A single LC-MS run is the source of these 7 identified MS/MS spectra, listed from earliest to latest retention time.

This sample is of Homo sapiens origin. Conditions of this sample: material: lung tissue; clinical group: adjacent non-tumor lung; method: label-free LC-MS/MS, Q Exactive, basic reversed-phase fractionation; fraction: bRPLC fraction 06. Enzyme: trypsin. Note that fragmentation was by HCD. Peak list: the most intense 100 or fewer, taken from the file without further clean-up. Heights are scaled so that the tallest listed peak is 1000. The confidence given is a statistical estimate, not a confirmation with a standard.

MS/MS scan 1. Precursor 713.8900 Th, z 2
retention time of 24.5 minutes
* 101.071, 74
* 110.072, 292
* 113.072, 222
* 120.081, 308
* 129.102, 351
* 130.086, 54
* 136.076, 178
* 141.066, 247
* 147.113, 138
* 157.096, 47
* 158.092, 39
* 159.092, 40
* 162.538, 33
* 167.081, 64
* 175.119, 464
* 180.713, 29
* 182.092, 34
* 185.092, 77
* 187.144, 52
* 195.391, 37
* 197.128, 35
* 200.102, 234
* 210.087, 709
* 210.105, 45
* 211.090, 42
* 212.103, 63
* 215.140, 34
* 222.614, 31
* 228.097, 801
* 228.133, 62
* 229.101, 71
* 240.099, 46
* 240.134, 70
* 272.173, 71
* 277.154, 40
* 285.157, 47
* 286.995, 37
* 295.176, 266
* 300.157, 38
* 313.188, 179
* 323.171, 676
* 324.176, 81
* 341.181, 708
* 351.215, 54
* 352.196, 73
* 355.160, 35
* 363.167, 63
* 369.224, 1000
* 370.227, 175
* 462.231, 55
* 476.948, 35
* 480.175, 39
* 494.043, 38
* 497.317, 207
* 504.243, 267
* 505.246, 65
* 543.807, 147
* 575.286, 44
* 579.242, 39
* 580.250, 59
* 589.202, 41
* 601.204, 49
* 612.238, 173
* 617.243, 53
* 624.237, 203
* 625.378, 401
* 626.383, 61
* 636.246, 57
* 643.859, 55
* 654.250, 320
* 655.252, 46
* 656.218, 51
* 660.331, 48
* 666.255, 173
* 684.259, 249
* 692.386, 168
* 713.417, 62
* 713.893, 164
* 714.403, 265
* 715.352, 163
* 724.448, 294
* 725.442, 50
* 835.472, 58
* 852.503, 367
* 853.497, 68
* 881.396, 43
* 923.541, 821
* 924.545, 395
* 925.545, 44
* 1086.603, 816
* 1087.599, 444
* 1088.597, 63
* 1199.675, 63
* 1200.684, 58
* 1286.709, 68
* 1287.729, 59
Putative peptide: (+43.01)-PSLYAQVQKPPR (prob. 90%)
Modified residues: carbamylation on the N-terminus; Backbone bonds with an ion: 11 of 11; Neutral mass: 1425.765 Da; Order taken from the database: none
Peak identities: y1 = 175.119 | y2 = 272.173 | y3 = 369.224 | y4 = 497.317 | y5 = 625.378 | y6 = 724.448 | y7 = 852.503 | y8 = 923.541 | y9 = 1086.603 | y9²⁺ = 543.807 | y10 = 1199.675 | y11 = 1286.709 | y11²⁺ = 643.859 | b1 = 141.066 | b2 = 228.097 | b3 = 341.181 | b4 = 504.243 | b5 = 575.286 | y1-NH3 = 158.092 | y3-H2O = 351.215 | y3-NH3 = 352.196 | y7-NH3 = 835.472 | b2-H2O = 210.087 | b3-H2O = 323.171 | a1 = 113.072 | a2 = 200.102 | a3 = 313.188 | parent²⁺ = 713.893 | int QV = 228.133 | int LY = 277.154 | int YAQ = 363.167 | int YAQV = 462.231 | immonium Q = 101.071 | immonium Y = 136.076 | b2-H2O M+1 = 211.090 | b2 M+1 = 229.101 | b3-H2O M+1 = 324.176 | y3 M+1 = 370.227 | b4 M+1 = 505.246 | y5 M+1 = 626.383 | y8 M+1 = 924.545 | y8 M+2 = 925.545 | y9 M+1 = 1087.599 | y9 M+2 = 1088.597 | y10 M+1 = 1200.684

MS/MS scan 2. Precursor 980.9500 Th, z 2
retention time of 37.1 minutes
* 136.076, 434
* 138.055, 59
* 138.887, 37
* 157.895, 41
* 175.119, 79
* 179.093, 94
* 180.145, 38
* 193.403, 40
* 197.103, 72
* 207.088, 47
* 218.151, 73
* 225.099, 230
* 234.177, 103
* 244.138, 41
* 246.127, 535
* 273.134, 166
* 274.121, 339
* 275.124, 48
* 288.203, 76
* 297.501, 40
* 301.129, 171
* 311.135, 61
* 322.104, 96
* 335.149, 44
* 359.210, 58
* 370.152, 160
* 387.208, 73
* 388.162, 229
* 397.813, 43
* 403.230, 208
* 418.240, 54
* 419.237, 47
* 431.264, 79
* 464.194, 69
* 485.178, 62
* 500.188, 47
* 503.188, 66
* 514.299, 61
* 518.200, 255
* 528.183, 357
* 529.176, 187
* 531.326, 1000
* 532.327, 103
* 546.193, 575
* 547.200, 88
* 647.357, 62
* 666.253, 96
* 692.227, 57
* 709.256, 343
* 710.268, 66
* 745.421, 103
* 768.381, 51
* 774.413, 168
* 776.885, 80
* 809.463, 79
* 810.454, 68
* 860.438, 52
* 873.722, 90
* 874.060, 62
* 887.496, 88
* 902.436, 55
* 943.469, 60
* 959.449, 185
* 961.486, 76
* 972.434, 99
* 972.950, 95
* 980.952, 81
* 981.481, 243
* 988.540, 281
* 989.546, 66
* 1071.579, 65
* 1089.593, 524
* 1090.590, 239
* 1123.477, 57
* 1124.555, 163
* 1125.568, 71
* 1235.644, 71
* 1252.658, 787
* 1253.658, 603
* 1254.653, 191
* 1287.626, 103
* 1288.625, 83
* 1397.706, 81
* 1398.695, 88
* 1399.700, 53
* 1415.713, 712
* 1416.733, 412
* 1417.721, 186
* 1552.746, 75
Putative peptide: (+43.01)-DYSHYYTTIQDLRDK (prob. 90%)
Modified residues: carbamylation on the N-terminus; Backbone bonds with an ion: 10 of 14; Neutral mass: 1959.885 Da; Order taken from the database: D1-Y2, Q10-D11, R13-K15
Peak identities: y3 = 418.240 | y4 = 531.326 | y6 = 774.413 | y7 = 887.496 | y8 = 988.540 | y9 = 1089.593 | y10 = 1252.658 | y11 = 1415.713 | y12 = 1552.746 | y12²⁺ = 776.885 | b2 = 322.104 | b4 = 546.193 | b5 = 709.256 | y4-NH3 = 514.299 | y9-H2O = 1071.579 | y10-NH3 = 1235.644 | y11-H2O = 1397.706 | y11-NH3 = 1398.695 | y12-NH3²⁺ = 768.381 | b4-H2O = 528.183 | a4 = 518.200 | parent-NH3²⁺ = 972.434 | parent²⁺ = 980.952 | int SH-CO = 197.103 | int SH-H2O = 207.088 | int SH = 225.099 | int HY-CO = 273.134 | int HY = 301.129 | int YSH-H2O = 370.152 | int YSH = 388.162 | int HYY = 464.194 | immonium Y = 136.076 | y4 M+1 = 532.327 | b4 M+1 = 547.200 | y8 M+1 = 989.546 | y9 M+1 = 1090.590 | y10 M+1 = 1253.658 | y10 M+2 = 1254.653 | y11-NH3 M+1 = 1399.700

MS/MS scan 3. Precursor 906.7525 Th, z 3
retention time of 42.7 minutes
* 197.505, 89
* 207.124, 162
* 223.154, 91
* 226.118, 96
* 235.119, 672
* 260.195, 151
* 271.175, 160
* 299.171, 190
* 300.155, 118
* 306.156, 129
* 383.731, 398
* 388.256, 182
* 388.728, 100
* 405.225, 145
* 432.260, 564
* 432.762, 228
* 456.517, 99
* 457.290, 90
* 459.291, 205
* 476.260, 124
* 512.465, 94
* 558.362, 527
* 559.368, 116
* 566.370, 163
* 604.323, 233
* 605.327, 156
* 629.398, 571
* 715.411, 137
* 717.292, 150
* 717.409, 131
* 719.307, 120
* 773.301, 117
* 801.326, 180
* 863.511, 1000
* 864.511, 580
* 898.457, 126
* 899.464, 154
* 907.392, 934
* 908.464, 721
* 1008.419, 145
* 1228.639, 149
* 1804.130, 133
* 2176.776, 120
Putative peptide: (+43.01)-AALDC(+57.02)STSHLDEFYSDPHAVAGALK (prob. 90%)
Modified residues: carbamylation on the N-terminus and carbamidomethylation on C5; Backbone bonds with an ion: 9 of 24; Neutral mass: 2717.236 Da; Order taken from the database: A1-L3, D4-F13, Y14-D16, G22-A23, L24-K25
Peak identities: y2 = 260.195 | y4 = 388.256 | y5 = 459.291 | y6 = 558.362 | y7 = 629.398 | y8²⁺ = 383.731 | y9 = 863.511 | y9²⁺ = 432.260 | y12 = 1228.639 | b3 = 299.171 | a3 = 271.175 | int PH-CO = 207.124 | int PH = 235.119 | int ALD = 300.155 | int PHA = 306.156 | int PHAV = 405.225 | int PHAVA = 476.260 | y9²⁺ M+1 = 432.762 | y6 M+1 = 559.368 | y9 M+1 = 864.511

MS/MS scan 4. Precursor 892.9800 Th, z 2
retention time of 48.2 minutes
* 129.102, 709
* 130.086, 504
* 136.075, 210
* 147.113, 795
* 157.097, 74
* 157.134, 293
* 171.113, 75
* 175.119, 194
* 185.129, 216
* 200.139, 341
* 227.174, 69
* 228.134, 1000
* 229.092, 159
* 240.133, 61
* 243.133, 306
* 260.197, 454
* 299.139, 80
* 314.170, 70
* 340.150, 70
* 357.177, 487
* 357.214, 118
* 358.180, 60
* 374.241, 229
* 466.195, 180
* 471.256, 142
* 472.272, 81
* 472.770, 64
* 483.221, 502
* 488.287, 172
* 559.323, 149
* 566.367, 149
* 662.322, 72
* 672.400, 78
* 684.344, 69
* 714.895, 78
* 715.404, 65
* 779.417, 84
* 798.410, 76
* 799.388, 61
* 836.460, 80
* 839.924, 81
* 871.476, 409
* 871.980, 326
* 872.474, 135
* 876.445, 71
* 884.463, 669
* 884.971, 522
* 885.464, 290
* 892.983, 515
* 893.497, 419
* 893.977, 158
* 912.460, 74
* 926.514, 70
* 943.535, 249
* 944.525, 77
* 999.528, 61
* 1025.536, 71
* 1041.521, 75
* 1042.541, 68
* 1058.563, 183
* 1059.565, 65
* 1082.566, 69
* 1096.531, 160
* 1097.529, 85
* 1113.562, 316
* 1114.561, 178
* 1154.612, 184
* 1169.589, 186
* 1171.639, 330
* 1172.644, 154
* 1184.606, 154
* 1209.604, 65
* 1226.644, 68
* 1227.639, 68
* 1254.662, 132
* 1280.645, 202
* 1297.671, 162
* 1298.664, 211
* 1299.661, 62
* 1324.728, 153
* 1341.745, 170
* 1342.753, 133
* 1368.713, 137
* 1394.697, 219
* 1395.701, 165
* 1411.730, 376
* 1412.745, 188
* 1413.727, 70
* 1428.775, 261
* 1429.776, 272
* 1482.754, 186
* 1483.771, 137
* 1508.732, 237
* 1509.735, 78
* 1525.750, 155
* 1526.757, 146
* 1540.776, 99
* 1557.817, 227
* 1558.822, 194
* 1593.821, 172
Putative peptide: (+43.01)-AIESGILDRDLANNLK (prob. 99%)
Modified residues: carbamylation on the N-terminus; Backbone bonds with an ion: 12 of 15; Neutral mass: 1783.945 Da; Order taken from the database: A1-I2, G5-I6, R9-D10
Peak identities: y1 = 147.113 | y2 = 260.197 | y3 = 374.241 | y4 = 488.287 | y5 = 559.323 | y6 = 672.400 | y8 = 943.535 | y8²⁺ = 472.272 | y9 = 1058.563 | y10 = 1171.639 | y12 = 1341.745 | y13 = 1428.775 | y13²⁺ = 714.895 | y14 = 1557.817 | y14²⁺ = 779.417 | b2 = 228.134 | b3 = 357.177 | b10 = 1113.562 | b11 = 1226.644 | b12 = 1297.671 | b13 = 1411.730 | b14 = 1525.750 | y1-H2O = 129.102 | y1-NH3 = 130.086 | y3-NH3 = 357.214 | y4-NH3 = 471.256 | y8-NH3 = 926.514 | y9-NH3 = 1041.521 | y10-NH3 = 1154.612 | y12-NH3 = 1324.728 | y14-NH3 = 1540.776 | b5-H2O = 483.221 | b10-NH3 = 1096.531 | b11-NH3 = 1209.604 | b12-NH3 = 1280.645 | b13-NH3 = 1394.697 | b14-NH3 = 1508.732 | a2 = 200.139 | parent-NH3²⁺ = 884.463 | parent²⁺ = 892.983 | int LA-CO = 157.134 | int GI = 171.113 | int LA = 185.129 | int IL = 227.174 | int NN = 229.092 | int IE = 243.133 | b3 M+1 = 358.180 | y8²⁺ M+1 = 472.770 | parent-NH3²⁺ M+1 = 884.971 | y9 M+1 = 1059.565 | b10-NH3 M+1 = 1097.529 | b10 M+1 = 1114.561 | y10 M+1 = 1172.644 | b11 M+1 = 1227.639 | b12 M+1 = 1298.664 | b12 M+2 = 1299.661 | y12 M+1 = 1342.753 | b13-NH3 M+1 = 1395.701 | b13 M+1 = 1412.745 | y13 M+1 = 1429.776 | b14-NH3 M+1 = 1509.735 | b14 M+1 = 1526.757 | y14 M+1 = 1558.822

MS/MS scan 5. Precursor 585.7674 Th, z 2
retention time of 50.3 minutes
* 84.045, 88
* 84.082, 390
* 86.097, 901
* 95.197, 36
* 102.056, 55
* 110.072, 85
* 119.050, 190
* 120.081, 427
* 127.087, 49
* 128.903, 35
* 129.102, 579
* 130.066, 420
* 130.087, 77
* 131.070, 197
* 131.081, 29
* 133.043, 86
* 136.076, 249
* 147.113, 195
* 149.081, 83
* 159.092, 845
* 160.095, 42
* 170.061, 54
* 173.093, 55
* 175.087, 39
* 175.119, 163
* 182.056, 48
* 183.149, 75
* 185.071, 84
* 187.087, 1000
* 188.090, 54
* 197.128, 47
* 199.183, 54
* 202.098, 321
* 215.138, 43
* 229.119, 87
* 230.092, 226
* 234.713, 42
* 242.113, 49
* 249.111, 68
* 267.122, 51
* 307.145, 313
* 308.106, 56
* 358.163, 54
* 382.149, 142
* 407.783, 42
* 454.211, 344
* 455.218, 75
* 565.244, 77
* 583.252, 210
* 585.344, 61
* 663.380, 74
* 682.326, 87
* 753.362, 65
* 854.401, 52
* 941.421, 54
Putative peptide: (+43.01)-WSTAVEFC(+57.02)K (prob. 99%)
Modified residues: carbamylation on the N-terminus and carbamidomethylation on C8; Backbone bonds with an ion: 8 of 8; Neutral mass: 1169.520 Da; Order taken from the database: none
Peak identities: y1 = 147.113 | y2 = 307.145 | y3 = 454.211 | y4 = 583.252 | y5 = 682.326 | y6 = 753.362 | y7 = 854.401 | b1 = 230.092 | y1-H2O = 129.102 | y1-NH3 = 130.087 | y4-H2O = 565.244 | a1 = 202.098 | immonium E-H2O = 84.045 | immonium K-NH3 = 84.082 | immonium E = 102.056 | immonium F = 120.081 | immonium C(cam) = 133.043 | immonium W = 159.092 | immonium W M+1 = 160.095 | y3 M+1 = 455.218

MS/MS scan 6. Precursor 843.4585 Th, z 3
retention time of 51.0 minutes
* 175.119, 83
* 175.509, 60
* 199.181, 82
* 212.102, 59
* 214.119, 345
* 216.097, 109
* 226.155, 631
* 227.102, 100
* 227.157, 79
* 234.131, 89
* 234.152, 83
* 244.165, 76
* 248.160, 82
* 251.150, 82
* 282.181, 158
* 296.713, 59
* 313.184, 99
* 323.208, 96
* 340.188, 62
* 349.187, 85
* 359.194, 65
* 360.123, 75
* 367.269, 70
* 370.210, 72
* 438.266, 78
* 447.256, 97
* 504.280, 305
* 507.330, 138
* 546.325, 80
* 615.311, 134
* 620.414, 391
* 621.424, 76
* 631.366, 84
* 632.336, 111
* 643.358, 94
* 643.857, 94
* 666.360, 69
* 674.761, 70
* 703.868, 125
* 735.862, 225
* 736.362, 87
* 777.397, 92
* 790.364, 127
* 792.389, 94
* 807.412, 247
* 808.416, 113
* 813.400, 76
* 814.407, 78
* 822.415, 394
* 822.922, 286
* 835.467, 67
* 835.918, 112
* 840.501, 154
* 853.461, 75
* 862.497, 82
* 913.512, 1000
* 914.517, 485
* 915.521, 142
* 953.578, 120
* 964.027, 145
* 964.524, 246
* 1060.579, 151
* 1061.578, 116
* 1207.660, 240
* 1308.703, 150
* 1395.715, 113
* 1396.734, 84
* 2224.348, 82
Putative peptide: (+43.01)-IGYPKPALLHSTFFPALQGAQTK (prob. 99%)
Modified residues: carbamylation on the N-terminus; Backbone bonds with an ion: 10 of 22; Neutral mass: 2527.354 Da; Order taken from the database: I1-G2, Y3-K5, P6-H10, T12-F13, P15-L17, A20-Q21, T22-K23
Peak identities: y2 = 248.160 | y4 = 447.256 | y5 = 504.280 | y6 = 632.336 | y9 = 913.512 | y10 = 1060.579 | y12 = 1308.703 | y13 = 1395.715 | y18²⁺ = 964.027 | b2 = 214.119 | y3-NH3 = 359.194 | y6-NH3 = 615.311 | a3 = 349.187 | int PAL = 282.181 | int ALQ = 313.184 | int PKP = 323.208 | int ALQG = 370.210 | int PKPAL = 507.330 | int PKPALL = 620.414 | y9 M+1 = 914.517 | y9 M+2 = 915.521 | y18²⁺ M+1 = 964.524 | y10 M+1 = 1061.578

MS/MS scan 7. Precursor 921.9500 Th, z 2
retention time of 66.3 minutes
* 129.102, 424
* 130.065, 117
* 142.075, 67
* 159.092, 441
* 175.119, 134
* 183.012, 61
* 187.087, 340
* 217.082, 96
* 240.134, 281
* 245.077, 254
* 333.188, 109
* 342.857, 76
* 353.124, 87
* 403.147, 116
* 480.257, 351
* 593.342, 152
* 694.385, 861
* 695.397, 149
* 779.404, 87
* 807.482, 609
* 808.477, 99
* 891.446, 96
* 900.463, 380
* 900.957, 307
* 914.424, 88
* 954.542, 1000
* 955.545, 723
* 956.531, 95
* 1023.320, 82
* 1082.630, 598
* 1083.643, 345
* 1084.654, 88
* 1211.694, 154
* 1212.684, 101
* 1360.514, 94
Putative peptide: (+43.01)-WGTDEEKFITIFGTR (prob. 90%)
Modified residues: carbamylation on the N-terminus; Backbone bonds with an ion: 9 of 14; Neutral mass: 1841.885 Da; Order taken from the database: W1-E5, G13-T14
Peak identities: y1 = 175.119 | y3 = 333.188 | y4 = 480.257 | y5 = 593.342 | y6 = 694.385 | y7 = 807.482 | y8 = 954.542 | y9 = 1082.630 | y10 = 1211.694 | int TD = 217.082 | int DE = 245.077 | int GTDE = 403.147 | immonium W = 159.092 | y8 M+1 = 955.545 | y9 M+1 = 1083.643 | y9 M+2 = 1084.654